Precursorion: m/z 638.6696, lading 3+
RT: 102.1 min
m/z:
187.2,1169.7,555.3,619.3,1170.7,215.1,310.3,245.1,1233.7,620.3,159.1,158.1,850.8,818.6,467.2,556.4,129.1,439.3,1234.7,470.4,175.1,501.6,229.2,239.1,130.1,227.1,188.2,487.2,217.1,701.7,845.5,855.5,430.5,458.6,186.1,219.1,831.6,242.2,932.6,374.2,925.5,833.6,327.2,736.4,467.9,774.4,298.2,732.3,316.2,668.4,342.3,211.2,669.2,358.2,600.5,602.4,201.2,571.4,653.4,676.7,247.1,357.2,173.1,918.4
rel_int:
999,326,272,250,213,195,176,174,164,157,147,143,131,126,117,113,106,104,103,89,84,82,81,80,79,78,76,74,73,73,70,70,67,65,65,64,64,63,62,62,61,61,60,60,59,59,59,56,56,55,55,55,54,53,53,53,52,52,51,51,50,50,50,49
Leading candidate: TLLDTHPFAWLPM[+15.9949]LSR
Certainty: high, 99%
Molecular formula: C89H136N22O23S | Monoisotopic mass: 1912.9869 Da | Cleavages seen: 8 of 15 | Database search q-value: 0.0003 | Residues whose order the peaks leave open: T1-L2, L3-D4, T5-H6, P7-F8, P12-S15
Fragment annotation: 158.1 y1-NH3, 159.1 imm W, 175.1 y1, 187.2 a2, 215.1 b2, 245.1 y2-NH3, 310.3 b3-H2O or y5++, 357.2 y3-H2O, 358.2 y3-NH3, 619.3 y5, 732.3 y6, 736.4 y12++, 850.8 y14++, 918.4 y7, 925.5 b8, 1233.7 y10, 1234.7 y10 isotope

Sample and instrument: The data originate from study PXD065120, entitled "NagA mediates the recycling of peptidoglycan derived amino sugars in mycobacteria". Source organism: Mycolicibacterium smegmatis. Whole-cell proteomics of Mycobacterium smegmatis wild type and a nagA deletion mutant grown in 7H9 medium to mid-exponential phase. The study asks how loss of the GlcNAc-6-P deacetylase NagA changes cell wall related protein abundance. Conditions of this sample: material: whole cells; medium: Middlebrook 7H9; time: mid-exponential phase (OD600 0.8); genotype: nagA deletion mutant. Enzymatic digestion was performed using trypsin. The mass spectrometer was Orbitrap Fusion. Fragment m/z values are accurate only to about 0.5.